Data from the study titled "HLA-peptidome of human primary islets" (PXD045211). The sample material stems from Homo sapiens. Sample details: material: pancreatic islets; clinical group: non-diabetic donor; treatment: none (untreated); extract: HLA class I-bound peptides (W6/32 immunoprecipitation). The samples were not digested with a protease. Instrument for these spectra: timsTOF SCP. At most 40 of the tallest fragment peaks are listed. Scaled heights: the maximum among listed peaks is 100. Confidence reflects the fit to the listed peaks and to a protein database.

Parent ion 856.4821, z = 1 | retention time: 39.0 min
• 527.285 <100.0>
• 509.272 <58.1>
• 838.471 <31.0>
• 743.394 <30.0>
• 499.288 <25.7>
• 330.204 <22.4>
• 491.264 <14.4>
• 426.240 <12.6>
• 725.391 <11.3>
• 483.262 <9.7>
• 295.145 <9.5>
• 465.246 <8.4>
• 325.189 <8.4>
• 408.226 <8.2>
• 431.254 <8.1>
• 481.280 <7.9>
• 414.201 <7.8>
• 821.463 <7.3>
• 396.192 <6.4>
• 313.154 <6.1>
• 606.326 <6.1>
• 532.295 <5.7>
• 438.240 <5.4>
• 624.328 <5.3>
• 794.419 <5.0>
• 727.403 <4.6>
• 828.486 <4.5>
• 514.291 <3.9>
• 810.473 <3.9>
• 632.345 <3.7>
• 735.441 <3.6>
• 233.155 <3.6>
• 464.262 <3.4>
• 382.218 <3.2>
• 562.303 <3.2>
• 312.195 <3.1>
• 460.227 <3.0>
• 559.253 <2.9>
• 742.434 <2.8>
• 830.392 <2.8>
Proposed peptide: LPNTTPTI (confidence 0.98)
Modifications: none
Chemical formula: C38H65N9O13
Calculated monoisotopic mass: 855.4702 Da
Mass error: +5.4 ppm
Explained intensity: 78%
Bond coverage: 6 of 7
Source protein: Proteasome activator complex subunit 4 (PSME4, Q14997)
Residues: 1519-1526
Species: Homo sapiens
Neutral mass: 855.475 Da
Residues whose order the peaks leave open: P2-N3
Matched peaks: y2 +TI (233.155), y3 +P (330.204), y4 +T (431.254), y5 +T (532.295), y7 +PN (743.394), b3 +LPN (325.189), b4 +T (426.240), b5 +T (527.285), b6 +P (624.328), b7 +T (725.391), y3-H2O (312.195), y5-H2O (514.291), b4-H2O (408.226), b5-H2O (509.272), b6-H2O (606.326), a5 (499.288), precursor-H2O (838.471), internal PNT-H2O (295.145), internal PNT (313.154), internal PNTT (414.201)